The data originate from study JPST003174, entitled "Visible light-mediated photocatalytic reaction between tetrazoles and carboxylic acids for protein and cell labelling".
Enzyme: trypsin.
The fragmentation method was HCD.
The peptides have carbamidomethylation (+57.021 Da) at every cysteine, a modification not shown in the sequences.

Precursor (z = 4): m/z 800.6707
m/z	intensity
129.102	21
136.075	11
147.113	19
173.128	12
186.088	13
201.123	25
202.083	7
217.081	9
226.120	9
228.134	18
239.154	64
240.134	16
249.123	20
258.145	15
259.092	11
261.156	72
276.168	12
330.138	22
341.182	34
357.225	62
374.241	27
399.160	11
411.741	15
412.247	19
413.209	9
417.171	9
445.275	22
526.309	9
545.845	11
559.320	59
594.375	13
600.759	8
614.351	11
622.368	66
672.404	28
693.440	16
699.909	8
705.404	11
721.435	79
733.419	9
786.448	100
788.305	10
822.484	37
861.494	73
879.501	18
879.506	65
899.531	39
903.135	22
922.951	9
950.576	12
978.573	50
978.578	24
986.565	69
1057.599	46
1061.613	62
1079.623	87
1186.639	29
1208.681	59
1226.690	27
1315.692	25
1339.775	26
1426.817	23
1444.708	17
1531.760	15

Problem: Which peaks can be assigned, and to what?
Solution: 129.10 -> y_1-H2O | 147.11 -> y_1 | 173.13 -> internal-TV-CO | 186.09 -> internal-GQ | 201.12 -> internal-TV | 202.08 -> internal-SGG | 217.08 -> internal-SE | 228.13 -> internal-IN | 240.13 -> internal-VTG-H2O | 249.12 -> internal-TF | 258.15 -> internal-VTG | 259.09 -> internal-EE | 261.16 -> y_2 | 276.17 -> b_5++ | 330.14 -> internal-SGGQ | 357.23 -> b_3 | 374.24 -> y_3 | 411.74 -> b_8++ | 445.28 -> y_4 | 559.32 -> y_5 | 594.38 -> a_6 | 622.37 -> b_6 | 672.40 -> y_6 | 693.44 -> a_7 | 721.44 -> b_7 | 733.42 -> b_15-H2O++ | 786.45 -> y_7 | 822.48 -> b_8 | 861.49 -> b_9-H2O | 879.51 -> b_9 | 899.53 -> y_8 | 950.58 -> a_10 | 978.57 -> b_10 | 986.57 -> y_9 | 1057.60 -> y_10 | 1061.61 -> b_11-H2O | 1079.62 -> b_11 | 1186.64 -> y_11 | 1208.68 -> b_12-H2O | 1226.69 -> b_12 | 1315.69 -> y_12 | 1339.78 -> b_13 | 1426.82 -> b_14 | 1531.76 -> y_14

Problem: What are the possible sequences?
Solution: RTVPPAVTGVTFLSGGQSEEEASINLNAINK - very high

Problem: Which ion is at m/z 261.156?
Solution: At m/z 261.156 the ion is y_2, which denotes the last 2 residues (NK), charge 1+.

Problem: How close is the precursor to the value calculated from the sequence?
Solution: The error is +0.5 ppm, given a calculated m/z of 800.6703.